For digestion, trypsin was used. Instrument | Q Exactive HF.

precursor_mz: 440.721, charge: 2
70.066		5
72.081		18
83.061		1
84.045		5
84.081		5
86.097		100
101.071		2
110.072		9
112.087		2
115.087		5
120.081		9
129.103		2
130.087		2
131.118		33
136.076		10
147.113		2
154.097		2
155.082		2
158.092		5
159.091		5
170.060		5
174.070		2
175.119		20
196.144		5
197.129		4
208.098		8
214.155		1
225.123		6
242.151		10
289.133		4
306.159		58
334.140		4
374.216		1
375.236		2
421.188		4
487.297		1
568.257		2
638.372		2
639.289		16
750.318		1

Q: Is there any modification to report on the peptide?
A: No, none to report.

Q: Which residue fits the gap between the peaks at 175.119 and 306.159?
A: The residue matching the gap of 131.040 is methionine (M), residue mass 131.040.

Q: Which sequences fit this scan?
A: LQAFDMR
Conf.: firm, 99%
Other candidates: n/a

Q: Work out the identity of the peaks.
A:
  84.045 immonium Q-NH3
  86.097 immonium L/I
  101.071 immonium Q
  112.087 immonium R-NH3
  120.081 immonium F
  158.092 y1-NH3
  175.119 y1
  214.155 a2
  225.123 b2-NH3
  242.151 b2
  289.133 y2-NH3
  306.159 y2
  334.140 int AFD
  421.188 y3
  568.257 y4
  639.289 y5
  750.318 y6-NH3

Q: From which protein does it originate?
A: D-3-phosphoglycerate dehydrogenase (RSA3_10040, A0A147F749, Microbacterium testaceum), residues 160 to 166.

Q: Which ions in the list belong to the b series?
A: b2.